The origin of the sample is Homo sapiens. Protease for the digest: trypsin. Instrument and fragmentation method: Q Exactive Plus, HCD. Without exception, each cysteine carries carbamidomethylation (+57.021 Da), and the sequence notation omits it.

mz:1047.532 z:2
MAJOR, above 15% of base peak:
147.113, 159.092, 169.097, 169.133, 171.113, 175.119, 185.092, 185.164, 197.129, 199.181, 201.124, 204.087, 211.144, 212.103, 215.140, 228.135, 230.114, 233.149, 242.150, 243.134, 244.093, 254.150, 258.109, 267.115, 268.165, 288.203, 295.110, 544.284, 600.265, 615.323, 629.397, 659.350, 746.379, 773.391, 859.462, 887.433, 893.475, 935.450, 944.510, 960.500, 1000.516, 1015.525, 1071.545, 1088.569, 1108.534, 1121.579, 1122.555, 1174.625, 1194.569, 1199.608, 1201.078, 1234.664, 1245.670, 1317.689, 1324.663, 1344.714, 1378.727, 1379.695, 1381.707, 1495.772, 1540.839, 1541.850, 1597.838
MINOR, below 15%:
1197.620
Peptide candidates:
#1 GAGGEDLIM[+15.9949]LDIYAIEELR (confidence 90%)
Modified residues: oxidation on M9; Formula: C91H148N22O32S; Calculated mass: 2093.0351 Da; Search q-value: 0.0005; Measured neutral mass: 2093.049 Da; Order taken from the database: G1-L7, D11-I12, Y13-E17
Ion assignments:
175.119,y1
1381.707,y11
1121.579,y9
600.265,b7
1234.664,y10
1015.525,parent-CH4SO^2
288.203,y2
893.475,y7